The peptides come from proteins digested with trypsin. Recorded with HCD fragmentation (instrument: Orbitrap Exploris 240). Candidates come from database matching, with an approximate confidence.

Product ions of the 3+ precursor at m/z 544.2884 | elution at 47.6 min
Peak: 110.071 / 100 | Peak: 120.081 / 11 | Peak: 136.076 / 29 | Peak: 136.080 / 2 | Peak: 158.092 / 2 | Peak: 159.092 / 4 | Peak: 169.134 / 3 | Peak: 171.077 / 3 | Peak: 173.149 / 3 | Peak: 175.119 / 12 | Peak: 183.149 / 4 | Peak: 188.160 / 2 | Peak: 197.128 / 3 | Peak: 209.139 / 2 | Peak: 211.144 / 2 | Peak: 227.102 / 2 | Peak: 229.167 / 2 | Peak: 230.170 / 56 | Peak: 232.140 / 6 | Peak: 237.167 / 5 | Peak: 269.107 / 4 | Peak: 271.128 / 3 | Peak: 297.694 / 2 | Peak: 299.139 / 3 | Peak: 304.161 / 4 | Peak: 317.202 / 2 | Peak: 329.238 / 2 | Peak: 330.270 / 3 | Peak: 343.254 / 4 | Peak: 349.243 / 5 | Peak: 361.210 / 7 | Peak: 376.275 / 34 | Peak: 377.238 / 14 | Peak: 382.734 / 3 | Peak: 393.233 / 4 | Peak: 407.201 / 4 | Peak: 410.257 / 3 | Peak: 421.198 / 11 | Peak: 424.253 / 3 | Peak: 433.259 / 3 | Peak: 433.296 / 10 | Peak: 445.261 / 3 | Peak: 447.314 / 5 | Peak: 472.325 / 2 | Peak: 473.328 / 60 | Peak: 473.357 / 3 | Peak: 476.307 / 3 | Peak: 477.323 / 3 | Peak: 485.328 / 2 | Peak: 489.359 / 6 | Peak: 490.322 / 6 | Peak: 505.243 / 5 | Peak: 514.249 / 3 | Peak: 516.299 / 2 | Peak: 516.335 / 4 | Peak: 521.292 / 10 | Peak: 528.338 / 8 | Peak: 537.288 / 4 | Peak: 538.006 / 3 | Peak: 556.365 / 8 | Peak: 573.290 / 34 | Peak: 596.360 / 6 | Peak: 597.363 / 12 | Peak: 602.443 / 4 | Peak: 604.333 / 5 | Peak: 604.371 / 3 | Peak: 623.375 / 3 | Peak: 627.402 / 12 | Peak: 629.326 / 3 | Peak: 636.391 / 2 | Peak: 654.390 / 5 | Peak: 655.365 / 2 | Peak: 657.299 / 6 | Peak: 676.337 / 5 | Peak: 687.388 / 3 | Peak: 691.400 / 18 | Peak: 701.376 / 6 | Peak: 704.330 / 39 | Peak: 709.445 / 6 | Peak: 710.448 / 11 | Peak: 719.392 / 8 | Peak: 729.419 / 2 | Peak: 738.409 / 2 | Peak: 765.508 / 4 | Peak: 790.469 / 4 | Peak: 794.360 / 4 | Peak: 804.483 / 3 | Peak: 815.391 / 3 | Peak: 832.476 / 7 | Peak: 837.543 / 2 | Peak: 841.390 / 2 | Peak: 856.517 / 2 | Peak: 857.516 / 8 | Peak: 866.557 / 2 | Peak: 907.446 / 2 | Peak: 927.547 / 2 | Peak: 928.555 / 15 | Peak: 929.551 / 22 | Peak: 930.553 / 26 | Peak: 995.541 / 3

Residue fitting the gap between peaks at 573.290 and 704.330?
gap=131.040; residue=methionine (M); residue mass=131.040

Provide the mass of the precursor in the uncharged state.
Subtract 1.00728 from the m/z and multiply the result by 3: 1629.843 Da.

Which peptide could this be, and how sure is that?
[+229.1629]-MPDMHVSMPK[+229.1629]
How sure: 99%

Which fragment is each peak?
Imm-H 110.07, intact tag 230.17, y2^2 237.17, b1 361.21, y1 376.28, b5^2 421.20, y2 473.33, b7-H2O^2 505.24, b7^2 514.25, b3 573.29, y3 604.37, a4 676.34, y4 691.40, b4 704.33, y5 790.47, b5 841.39

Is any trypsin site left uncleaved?
None.